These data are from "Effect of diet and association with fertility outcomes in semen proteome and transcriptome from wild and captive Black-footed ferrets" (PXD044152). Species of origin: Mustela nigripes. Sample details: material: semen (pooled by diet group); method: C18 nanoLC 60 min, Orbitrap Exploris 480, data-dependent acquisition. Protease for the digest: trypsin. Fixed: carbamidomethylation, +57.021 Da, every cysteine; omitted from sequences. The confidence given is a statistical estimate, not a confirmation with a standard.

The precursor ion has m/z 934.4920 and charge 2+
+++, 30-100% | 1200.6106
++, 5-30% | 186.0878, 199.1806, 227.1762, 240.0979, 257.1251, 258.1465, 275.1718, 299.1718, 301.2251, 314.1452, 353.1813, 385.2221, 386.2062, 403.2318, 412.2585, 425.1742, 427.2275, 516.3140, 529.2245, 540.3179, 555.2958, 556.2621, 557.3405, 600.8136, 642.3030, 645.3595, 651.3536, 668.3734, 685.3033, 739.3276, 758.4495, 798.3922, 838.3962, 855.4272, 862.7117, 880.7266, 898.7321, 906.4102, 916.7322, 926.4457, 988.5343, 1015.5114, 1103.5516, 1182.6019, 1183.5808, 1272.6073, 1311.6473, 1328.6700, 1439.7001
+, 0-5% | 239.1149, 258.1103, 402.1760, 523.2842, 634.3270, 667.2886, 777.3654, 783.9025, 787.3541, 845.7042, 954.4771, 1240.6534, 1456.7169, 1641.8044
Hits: {"LLGQQQPDTELEIQQK": 0.99}
PTMs: none
Chemical formula: C80H134N22O29
Monoisotopic mass: 1866.9687 Da
Matched intensity: 67%
Bond coverage: 11 of 15
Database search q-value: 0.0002
Protein: Isoleucine--tRNA ligase, mitochondrial (IARS2, M3XYB5)
Peak annotations: GQ internal 186.0878, a2 199.1806, b2 227.1762, QQ internal 257.1251, y2-NH3 258.1465, y2 275.1718, LGQ internal 299.1718, GQQ internal 314.1452, y3-H2O 385.2221, y3-NH3 386.2062, y3 403.2318, b4 412.2585, LGQQ internal 427.2275, y4 516.3140, b5-NH3 523.2842, b5 540.3179, PDTEL internal 556.2621, y10++ 600.8136, y5 645.3595, b6-NH3 651.3536, b6 668.3734, PDTELE internal 685.3033, y6 758.4495, y13-H2O++ 783.9025, y8 988.5343, y9 1103.5516, y10-H2O 1182.6019, y10-NH3 1183.5808, y10 1200.6106, y11-NH3 1311.6473, y11 1328.6700, y12-NH3 1439.7001, y12 1456.7169, y14 1641.8044